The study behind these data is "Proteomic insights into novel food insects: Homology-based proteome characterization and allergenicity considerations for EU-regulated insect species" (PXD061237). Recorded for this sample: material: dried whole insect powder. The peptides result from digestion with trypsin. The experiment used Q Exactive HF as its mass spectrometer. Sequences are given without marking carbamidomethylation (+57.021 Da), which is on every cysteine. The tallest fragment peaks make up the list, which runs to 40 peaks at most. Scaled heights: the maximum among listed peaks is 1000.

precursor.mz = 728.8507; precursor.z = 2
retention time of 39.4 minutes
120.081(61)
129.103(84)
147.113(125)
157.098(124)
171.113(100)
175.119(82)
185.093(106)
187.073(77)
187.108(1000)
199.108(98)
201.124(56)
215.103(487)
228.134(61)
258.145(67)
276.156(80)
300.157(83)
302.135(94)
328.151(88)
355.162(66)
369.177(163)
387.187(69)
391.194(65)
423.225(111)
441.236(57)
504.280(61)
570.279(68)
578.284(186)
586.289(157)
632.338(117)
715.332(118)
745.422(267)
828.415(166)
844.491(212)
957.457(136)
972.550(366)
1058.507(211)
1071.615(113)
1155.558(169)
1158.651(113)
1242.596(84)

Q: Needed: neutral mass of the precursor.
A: From (m/z − 1.00728) × 2 we get 1455.687 Da.

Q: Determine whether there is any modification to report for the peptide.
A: No modification to report.

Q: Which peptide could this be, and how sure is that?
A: DVSPTELEYFEK - 0.99

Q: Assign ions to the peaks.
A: 120.081 is imm F, 129.103 is y1-H2O, 147.113 is y1, 157.098 is int(SP-CO), 171.113 is int(PT-CO), 185.093 is int(SP), 187.108 is a2, 199.108 is int(PT), 215.103 is b2, 258.145 is y2-H2O, 276.156 is y2, 302.135 is b3, 328.151 is int(PTE), 423.225 is y3, 441.236 is int(PTEL), 570.279 is int(PTELE), 578.284 is y9++, 586.289 is y4, 715.332 is y5, 828.415 is y6, 957.457 is y7, 1058.507 is y8, 1155.558 is y9, 1242.596 is y10

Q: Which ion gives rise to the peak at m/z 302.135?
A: The m/z 302.135 peak is b3, meaning the first 3 residues (DVS), charge 1+.

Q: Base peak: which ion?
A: m/z 187.108 = a2; the first 2 residues (DV), charge 1+, minus CO.